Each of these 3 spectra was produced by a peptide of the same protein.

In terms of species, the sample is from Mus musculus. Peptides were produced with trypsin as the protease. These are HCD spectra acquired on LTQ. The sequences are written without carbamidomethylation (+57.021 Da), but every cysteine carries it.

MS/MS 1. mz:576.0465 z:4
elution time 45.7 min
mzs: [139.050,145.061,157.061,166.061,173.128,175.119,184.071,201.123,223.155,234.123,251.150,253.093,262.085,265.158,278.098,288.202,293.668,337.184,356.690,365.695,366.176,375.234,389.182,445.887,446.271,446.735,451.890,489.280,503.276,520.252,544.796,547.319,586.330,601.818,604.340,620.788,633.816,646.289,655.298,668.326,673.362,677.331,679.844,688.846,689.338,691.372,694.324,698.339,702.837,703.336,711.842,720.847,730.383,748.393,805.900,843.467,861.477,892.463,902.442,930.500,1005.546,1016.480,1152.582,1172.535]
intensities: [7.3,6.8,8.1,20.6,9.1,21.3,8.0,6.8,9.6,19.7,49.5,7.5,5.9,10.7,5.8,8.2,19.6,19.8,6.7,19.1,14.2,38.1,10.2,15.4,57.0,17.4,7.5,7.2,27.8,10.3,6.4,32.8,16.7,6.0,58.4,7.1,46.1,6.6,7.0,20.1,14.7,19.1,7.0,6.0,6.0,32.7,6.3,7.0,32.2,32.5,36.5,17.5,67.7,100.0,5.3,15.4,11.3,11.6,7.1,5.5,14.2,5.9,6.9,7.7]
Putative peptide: IHDLREQLM[+15.9949]NSSLGSGTASLR
Certainty: 99%
Labelled peaks:
- 175.12: y1 +R
- 288.20: y2 +L
- 375.23: y3 +S
- 446.27: y4 +A
- 547.32: y5 +T
- 604.34: y6 +G
- 691.37: y7 +S
- 748.39: y8 +G
- 861.48: y9 +L
- 251.15: b2 +IH
- 366.18: b3 +D
- 892.46: b7
- 446.74: b7^2+
- 1005.55: b8 +L
- 503.28: b8^2+
- 1152.58: b9 +M[+15.9949]
- 633.82: b10^2+ +N
- 677.33: b11^2+ +S
- 451.89: b11^3+
- 720.85: b12^2+ +S
- 805.90: b14^2+ +LG
- 265.16: y5-H2O^2+
- 586.33: y6-H2O
- 293.67: y6-H2O^2+
- 673.36: y7-H2O
- 337.18: y7-H2O^2+
- 730.38: y8-H2O
- 365.70: y8-H2O^2+
- 843.47: y9-H2O
- 930.50: y10-H2O
- 668.33: b11-H2O^2+
- 711.84: b12-H2O^2+
- 223.16: a2
- 145.06: int GS
- 173.13: int SL-CO
- 201.12: int SL
- 253.09: int HD
- 262.09: int M[+15.9949]N
- 389.18: int QLM[+15.9949]

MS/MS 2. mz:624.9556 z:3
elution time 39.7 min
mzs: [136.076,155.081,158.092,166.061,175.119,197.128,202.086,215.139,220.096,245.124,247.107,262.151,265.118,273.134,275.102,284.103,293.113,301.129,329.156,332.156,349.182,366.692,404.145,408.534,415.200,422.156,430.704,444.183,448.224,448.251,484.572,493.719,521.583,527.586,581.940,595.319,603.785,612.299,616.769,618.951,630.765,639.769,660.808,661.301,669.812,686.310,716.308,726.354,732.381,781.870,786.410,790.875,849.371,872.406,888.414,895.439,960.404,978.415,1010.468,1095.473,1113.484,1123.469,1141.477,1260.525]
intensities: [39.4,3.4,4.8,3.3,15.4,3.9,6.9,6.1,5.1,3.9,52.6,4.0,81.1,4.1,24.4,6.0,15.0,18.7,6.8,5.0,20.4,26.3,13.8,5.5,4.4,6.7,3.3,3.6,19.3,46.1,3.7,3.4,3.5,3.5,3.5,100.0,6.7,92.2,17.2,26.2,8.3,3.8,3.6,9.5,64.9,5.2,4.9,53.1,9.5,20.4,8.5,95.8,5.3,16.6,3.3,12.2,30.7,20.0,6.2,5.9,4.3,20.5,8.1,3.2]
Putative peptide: EYEIDGRDYHFVSSR
Certainty: 99%
Labelled peaks:
- 175.12: y1 +R
- 262.15: y2 +S
- 349.18: y3 +S
- 448.25: y4 +V
- 595.32: y5 +F
- 732.38: y6 +H
- 366.69: y6^2+
- 895.44: y7 +Y
- 448.22: y7^2+
- 1010.47: y8 +D
- 612.30: y10^2+ +GR
- 669.81: y11^2+ +D
- 726.35: y12^2+ +I
- 484.57: y12^3+
- 790.88: y13^2+ +E
- 527.59: y13^3+
- 872.41: y14^2+ +Y
- 581.94: y14^3+
- 293.11: b2 +EY
- 422.16: b3 +E
- 978.42: b8
- 1141.48: b9 +Y
- 639.77: b10^2+ +H
- 158.09: y1-NH3
- 245.12: y2-NH3
- 332.16: y3-NH3
- 603.79: y10-NH3^2+
- 660.81: y11-H2O^2+
- 661.30: y11-NH3^2+
- 781.87: y13-H2O^2+
- 275.10: b2-H2O
- 404.15: b3-H2O
- 960.40: b8-H2O
- 1123.47: b9-H2O
- 1260.53: b10-H2O
- 630.77: b10-H2O^2+
- 265.12: a2
- 1113.48: a9
- 618.95: parent-H2O^3+
- 273.13: int YH-CO
- 301.13: int YH
- 329.16: int DGR
- 444.18: int DGRD
- 136.08: Y immonium

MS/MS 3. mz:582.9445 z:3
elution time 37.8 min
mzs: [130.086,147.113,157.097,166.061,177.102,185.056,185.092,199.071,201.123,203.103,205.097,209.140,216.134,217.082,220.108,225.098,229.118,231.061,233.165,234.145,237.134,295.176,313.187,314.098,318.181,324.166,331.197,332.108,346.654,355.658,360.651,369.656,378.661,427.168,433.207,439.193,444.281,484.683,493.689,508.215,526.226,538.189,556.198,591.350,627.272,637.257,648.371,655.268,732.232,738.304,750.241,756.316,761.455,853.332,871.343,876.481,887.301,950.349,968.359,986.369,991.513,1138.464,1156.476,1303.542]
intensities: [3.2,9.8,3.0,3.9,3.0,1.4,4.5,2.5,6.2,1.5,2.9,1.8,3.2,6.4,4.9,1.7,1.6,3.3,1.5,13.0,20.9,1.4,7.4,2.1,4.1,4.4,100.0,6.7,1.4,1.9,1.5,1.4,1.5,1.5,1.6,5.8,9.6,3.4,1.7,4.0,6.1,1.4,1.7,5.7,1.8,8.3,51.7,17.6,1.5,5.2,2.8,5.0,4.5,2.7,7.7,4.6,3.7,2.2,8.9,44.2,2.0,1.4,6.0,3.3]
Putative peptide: VHSDSETDDIGFIPSK
Certainty: 99%
Labelled peaks:
- 147.11: y1 +K
- 234.15: y2 +S
- 331.20: y3 +P
- 444.28: y4 +I
- 591.35: y5 +F
- 648.37: y6 +G
- 761.46: y7 +I
- 876.48: y8 +D
- 991.51: y9 +D
- 237.13: b2 +VH
- 324.17: b3 +S
- 439.19: b4 +D
- 526.23: b5 +S
- 655.27: b6 +E
- 756.32: b7 +T
- 378.66: b7^2+
- 871.34: b8 +D
- 986.37: b9 +D
- 493.69: b9^2+
- 1156.48: b11 +IG
- 1303.54: b12 +F
- 130.09: y1-NH3
- 216.13: y2-H2O
- 313.19: y3-H2O
- 157.10: y3-H2O^2+
- 508.22: b5-H2O
- 637.26: b6-H2O
- 738.30: b7-H2O
- 369.66: b7-H2O^2+
- 853.33: b8-H2O
- 427.17: b8-H2O^2+
- 968.36: b9-H2O
- 484.68: b9-H2O^2+
- 1138.46: b11-H2O
- 209.14: a2
- 627.27: a6
- 177.10: int GF-CO
- 185.09: int PS
- 199.07: int SE-H2O
- 201.12: int DI-CO
- 205.10: int GF
- 217.08: int SE
- 225.10: int HS
- 229.12: int DI
- 231.06: int DD
- 314.10: int DSE-H2O
- 318.18: int IGF
- 332.11: int DSE
- 433.21: int DIGF

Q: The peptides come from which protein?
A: Disks large homolog 4 (Dlg4, Q62108).

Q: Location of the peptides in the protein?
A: IHDLREQLMNSSLGSGTASLR (404-424), VHSDSETDDIGFIPSK (476-491), EYEIDGRDYHFVSSR (572-586).

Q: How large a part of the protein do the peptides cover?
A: Residues covered: 52; residues in the protein: 724; coverage: 7%.